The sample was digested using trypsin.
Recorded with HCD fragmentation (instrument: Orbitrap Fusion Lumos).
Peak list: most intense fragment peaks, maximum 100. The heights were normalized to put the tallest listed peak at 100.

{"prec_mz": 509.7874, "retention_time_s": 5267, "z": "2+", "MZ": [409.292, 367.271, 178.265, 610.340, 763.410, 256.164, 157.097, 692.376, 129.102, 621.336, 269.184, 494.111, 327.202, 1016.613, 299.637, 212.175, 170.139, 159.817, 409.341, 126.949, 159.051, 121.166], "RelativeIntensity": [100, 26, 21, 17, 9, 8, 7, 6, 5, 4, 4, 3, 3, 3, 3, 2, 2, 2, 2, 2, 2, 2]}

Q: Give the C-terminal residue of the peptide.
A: Arginine, i.e. R.

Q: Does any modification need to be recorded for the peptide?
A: Yes (carbamylation on the N-terminus).

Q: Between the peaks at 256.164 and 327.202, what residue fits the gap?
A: The separation is 71.038, consistent with alanine (A) at residue mass 71.037.

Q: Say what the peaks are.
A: y5 (621.336), y6 +A (692.376), y7 +A (763.410), b1 +(carb)-L (157.097), b2 +V (256.164), b3 +A (327.202), a1 (129.102)

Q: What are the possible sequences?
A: (carb)-LVAAFGELR [highly likely]